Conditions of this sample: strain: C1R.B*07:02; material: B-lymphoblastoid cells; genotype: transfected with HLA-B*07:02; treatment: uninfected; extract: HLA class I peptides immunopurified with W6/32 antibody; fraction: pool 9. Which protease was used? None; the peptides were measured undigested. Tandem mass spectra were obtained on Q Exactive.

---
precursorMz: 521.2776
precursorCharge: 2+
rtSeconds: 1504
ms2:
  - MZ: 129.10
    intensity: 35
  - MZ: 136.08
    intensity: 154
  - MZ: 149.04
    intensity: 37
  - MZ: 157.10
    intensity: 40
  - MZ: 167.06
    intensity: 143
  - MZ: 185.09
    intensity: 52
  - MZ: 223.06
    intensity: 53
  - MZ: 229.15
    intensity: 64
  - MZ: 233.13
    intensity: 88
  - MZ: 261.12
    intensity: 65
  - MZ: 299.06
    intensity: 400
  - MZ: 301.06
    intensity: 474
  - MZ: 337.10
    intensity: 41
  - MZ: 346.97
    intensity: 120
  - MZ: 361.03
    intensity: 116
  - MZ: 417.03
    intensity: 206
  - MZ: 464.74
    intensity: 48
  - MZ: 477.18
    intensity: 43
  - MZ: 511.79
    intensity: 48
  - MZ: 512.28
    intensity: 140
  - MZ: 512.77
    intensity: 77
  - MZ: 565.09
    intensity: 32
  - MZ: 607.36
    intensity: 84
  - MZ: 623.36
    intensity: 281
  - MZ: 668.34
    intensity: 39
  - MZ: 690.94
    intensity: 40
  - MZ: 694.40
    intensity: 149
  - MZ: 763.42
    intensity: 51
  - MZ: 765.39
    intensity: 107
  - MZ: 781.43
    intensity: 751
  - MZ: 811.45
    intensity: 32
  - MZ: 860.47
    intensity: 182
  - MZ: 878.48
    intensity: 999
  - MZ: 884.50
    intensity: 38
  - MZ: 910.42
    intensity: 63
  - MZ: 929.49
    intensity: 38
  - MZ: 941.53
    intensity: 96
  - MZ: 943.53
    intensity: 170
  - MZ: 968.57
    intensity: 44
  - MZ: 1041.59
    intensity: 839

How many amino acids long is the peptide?
Peptide length = 9 residues.

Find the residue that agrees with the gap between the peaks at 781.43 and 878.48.
That is a gap of 97.05, so it matches proline (P) (residue mass 97.05).

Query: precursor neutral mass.
A neutral mass of 1040.541 Da follows from (m/z − 1.00728) × 2.

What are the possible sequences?
YPSAPRHTI, 99%

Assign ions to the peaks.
[(136.08, "imm Y"), (157.10, "internal PS-CO"), (185.09, "internal PS"), (233.13, "a(2)"), (261.12, "b(2)"), (623.36, "y(5)"), (694.40, "y(6)"), (763.42, "y(7)-H2O"), (781.43, "y(7)"), (860.47, "y(8)-H2O"), (878.48, "y(8)")]

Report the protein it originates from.
Ciliary microtubule associated protein 1B (CIMAP1B, A8MYP8), residues 117 to 125.